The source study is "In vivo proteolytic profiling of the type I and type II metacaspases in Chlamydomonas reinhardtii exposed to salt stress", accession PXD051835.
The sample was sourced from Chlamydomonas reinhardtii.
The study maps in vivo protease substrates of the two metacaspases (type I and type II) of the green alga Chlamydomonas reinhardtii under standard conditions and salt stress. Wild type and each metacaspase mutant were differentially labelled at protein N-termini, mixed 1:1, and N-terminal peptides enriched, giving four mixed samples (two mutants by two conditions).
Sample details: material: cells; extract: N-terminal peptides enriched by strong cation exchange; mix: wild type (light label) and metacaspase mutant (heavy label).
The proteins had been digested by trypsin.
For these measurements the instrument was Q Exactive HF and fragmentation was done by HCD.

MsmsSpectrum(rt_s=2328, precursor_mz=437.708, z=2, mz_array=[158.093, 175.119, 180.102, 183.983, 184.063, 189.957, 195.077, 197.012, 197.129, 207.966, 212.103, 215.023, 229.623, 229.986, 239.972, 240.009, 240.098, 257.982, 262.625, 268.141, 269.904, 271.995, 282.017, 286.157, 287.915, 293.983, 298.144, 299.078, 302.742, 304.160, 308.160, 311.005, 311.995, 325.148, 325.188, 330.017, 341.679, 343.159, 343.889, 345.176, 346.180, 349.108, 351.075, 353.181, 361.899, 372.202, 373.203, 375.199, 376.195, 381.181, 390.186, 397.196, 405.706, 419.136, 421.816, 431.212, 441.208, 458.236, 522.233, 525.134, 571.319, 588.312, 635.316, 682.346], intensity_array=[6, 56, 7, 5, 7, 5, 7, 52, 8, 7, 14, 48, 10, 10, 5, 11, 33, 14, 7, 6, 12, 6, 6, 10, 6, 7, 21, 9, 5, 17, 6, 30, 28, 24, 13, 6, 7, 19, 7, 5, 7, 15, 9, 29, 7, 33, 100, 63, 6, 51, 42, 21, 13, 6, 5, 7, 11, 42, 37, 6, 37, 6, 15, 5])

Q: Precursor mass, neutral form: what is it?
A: The neutral mass is 873.401 Da, from (m/z − 1.00728) × 2.

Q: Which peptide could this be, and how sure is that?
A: [Gln->pyro-Glu]-QQLM[Oxidation]AER (prob. 0.99)

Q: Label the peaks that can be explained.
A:
175.119 y1+
304.160 y2+
375.199 y3+
522.233 y4+
635.316 y5+
240.098 b2+
353.181 b3+
158.093 y1-NH3+
458.236 y4-CH4SO+
571.319 y5-CH4SO+
212.103 a2+
325.188 a3+
405.706 precursor-CH4SO++

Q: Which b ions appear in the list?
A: b2 and b3.

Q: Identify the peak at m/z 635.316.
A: The ion at m/z 635.316 is y5+, corresponding to the last 5 residues (LMAER), charge 1+.